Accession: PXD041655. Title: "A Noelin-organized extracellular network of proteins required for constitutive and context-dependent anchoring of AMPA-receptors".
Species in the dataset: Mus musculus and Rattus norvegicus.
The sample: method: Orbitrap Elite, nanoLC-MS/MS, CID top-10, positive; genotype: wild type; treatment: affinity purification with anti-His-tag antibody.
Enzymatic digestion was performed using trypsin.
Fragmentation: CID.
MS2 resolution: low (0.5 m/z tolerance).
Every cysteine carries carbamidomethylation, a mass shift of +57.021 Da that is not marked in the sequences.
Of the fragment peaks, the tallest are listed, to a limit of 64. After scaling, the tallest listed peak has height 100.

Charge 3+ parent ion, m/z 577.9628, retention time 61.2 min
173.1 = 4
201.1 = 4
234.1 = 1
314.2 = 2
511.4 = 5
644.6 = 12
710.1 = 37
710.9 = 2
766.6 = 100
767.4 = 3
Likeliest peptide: SLLMEDLLEKNPDSK
Est. probability: 90%
Formula: C74H126N18O27S | Calculated monoisotopic mass: 1730.8761 Da | Explained intensity: 98% | Cleavages seen: 4 of 14 | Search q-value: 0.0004 | Precursor neutral mass: 1730.867 Da | Residues the ladder does not order: S1-L2, E5-D13, S14-K15
Explained peaks:
173.1 = 4 "a2"
201.1 = 4 "b2"
234.1 = 1 "y2"
314.2 = 2 "b3"
511.4 = 5 "y13+++"
644.6 = 12 "y11++"
710.1 = 37 "y12++"
710.9 = 2 "?"
766.6 = 100 "y13++"
767.4 = 3 "?"